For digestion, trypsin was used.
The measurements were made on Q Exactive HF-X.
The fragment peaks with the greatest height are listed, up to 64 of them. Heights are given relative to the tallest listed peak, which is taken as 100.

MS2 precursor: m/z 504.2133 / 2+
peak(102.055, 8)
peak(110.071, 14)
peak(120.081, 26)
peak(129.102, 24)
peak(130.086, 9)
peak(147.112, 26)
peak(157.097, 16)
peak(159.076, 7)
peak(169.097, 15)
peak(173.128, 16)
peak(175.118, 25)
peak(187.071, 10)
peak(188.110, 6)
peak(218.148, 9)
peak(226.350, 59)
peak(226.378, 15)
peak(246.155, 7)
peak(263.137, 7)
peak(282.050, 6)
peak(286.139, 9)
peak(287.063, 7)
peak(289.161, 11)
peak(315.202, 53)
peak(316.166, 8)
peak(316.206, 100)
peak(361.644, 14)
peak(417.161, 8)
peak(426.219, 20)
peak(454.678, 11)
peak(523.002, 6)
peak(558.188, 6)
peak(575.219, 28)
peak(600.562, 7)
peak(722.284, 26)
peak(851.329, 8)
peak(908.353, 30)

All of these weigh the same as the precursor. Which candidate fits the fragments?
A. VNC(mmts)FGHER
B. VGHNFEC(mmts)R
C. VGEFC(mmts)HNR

VGEFC(mmts)HNR (C). Matched b and y fragment ions: 4 for A, 6 for B and 12 for C.

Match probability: 0.99
What each peak is: 102.055: imm. E, 110.071: imm. H, 120.081: imm. F, 129.102: a_2, 157.097: b_2, 159.076: int(GE-CO), 175.118: y_1, 187.071: int(GE), 286.139: b_3, 287.063: int(C(mmts)H), 289.161: y_2, 361.644: y_5++, 417.161: b_7++, 426.219: y_3, 454.678: y_7++, 558.188: y_4-NH3, 575.219: y_4, 722.284: y_5, 851.329: y_6, 908.353: y_7